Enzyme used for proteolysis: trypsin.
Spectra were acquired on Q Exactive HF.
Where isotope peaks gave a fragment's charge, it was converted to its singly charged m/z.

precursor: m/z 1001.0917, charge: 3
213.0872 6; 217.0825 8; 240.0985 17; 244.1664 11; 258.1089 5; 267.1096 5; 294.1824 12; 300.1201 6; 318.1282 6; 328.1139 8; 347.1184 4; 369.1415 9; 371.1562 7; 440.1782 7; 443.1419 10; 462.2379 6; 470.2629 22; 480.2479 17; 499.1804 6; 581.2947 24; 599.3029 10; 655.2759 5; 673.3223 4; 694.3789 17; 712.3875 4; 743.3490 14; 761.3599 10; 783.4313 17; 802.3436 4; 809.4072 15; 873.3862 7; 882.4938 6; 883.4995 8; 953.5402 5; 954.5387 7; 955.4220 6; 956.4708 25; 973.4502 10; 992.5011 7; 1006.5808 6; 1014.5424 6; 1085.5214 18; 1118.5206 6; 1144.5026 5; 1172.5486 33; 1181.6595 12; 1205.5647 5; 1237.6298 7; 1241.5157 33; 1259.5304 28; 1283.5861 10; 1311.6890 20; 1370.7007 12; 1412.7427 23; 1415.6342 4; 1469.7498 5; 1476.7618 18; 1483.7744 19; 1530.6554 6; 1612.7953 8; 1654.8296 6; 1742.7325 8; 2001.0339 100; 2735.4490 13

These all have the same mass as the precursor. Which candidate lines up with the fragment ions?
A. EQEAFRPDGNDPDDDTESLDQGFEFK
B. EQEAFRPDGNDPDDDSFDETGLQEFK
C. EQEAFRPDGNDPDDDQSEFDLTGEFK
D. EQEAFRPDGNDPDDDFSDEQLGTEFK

C, EQEAFRPDGNDPDDDQSEFDLTGEFK.

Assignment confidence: almost certain
Peaks accounted for: 1172.55 y10, 1241.52 b11-H2O, 1259.53 b11, 956.47 y8, 581.29 y5, 1085.52 y9, 240.10 b2-H2O, 480.25 y4, 694.38 y6, 809.41 y7, 743.35 b6-H2O, 294.18 y2, 1283.59 y11-NH3, 973.45 b8, 443.14 internal DPDD, 761.36 b6, 369.14 b3-H2O, 328.11 internal DPD, 1742.73 y15, 217.08 internal SE, 440.18 b4-H2O, 462.24 y4-H2O, 955.42 b8-H2O, 1530.66 y13, 499.18 internal PDGND, 213.09 internal PD, 258.11 b2, 1144.50 b10, 1415.63 y12